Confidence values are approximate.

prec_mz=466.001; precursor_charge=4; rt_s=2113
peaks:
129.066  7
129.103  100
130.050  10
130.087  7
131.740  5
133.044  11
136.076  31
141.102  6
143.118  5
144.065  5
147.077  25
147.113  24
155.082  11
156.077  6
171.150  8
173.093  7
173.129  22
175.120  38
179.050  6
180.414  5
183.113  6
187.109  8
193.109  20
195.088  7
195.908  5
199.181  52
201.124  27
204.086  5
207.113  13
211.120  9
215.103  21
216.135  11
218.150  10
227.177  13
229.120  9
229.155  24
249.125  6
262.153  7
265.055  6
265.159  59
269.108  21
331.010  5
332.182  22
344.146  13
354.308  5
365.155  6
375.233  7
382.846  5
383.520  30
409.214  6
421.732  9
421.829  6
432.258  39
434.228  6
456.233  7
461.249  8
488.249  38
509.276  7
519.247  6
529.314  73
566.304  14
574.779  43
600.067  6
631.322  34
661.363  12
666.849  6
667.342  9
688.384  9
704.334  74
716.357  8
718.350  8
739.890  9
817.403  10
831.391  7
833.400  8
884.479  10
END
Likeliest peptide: SKDHPSRNPELAPGISR
Estimated probability: 99%
Molecular formula: C78H129N27O26
Calculated monoisotopic mass: 1859.9602 Da
Share of listed intensity explained: 29%
Bonds covered: 8 of 16
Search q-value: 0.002
Precursor neutral mass: 1859.975 Da
Order not fixed by the main ion series: S1-K2, D3-E10
What each peak is:
- y1, 175.120
- b2, 216.135
- y2, 262.153
- y5++, 265.159
- y3, 375.233
- b10+++, 383.520
- y4, 432.258
- y5, 529.314
- b10++, 574.779
- b11++, 631.322
- b12++, 666.849
- y13-H2O++, 688.384

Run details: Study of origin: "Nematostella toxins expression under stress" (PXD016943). Material from Nematostella vectensis was analysed. The study asks how abiotic stress affects venom (toxin) production in the sea anemone Nematostella vectensis from populations along a latitudinal cline. For proteomics, female polyps from a Massachusetts and a North Carolina population were exposed to a combined stress (heat, salinity, UV) or kept at control conditions, and their proteomes were compared by label-free quantification, with control and stress samples run in pairs and technical triplicates. The sample: material: whole polyps (3 females pooled); strain: North Carolina population; treatment: control (20 °C, normal conditions). The peptides result from digestion with trypsin. These are HCD spectra acquired on Q Exactive.